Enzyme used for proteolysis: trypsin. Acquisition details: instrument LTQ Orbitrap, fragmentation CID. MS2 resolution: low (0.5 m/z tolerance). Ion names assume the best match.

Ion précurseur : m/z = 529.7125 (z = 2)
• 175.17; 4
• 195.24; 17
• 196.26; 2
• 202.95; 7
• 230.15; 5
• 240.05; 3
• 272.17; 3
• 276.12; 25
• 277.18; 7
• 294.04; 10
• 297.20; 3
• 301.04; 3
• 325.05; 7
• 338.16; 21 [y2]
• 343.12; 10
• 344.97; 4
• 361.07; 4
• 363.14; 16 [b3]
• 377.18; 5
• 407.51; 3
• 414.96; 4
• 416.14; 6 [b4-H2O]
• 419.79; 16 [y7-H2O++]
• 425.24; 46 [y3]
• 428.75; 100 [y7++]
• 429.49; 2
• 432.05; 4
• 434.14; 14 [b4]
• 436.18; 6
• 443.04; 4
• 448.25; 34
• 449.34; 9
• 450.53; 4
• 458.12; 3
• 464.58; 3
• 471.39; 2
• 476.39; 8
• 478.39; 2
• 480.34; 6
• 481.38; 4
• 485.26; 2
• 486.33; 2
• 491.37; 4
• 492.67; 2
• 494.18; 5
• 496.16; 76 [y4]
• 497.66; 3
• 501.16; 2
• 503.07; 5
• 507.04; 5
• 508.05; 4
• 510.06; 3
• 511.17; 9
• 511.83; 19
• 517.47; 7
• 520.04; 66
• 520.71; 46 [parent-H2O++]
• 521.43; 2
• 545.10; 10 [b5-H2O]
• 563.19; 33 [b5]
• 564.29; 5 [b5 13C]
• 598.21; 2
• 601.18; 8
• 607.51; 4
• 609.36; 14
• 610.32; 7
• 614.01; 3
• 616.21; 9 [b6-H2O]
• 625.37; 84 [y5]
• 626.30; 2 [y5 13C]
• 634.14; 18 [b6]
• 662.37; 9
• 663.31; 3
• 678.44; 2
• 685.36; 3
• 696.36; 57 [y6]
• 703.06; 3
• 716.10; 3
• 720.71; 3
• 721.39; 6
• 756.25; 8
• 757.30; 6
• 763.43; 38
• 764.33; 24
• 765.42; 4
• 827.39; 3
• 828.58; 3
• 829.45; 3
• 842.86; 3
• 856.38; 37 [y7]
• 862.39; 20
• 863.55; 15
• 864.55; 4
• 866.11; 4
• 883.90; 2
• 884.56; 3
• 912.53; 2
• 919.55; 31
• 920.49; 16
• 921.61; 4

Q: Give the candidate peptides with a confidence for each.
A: SDC(cam)AEASYR [firm]

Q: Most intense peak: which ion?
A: The ion observed at m/z 428.75 is y7++. It represents the last 7 residues (CAEASYR), charge 2+.

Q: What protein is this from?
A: Voltage-dependent T-type calcium channel subunit alpha (Cacna1g, Q5SUF7), residues 1454 to 1462.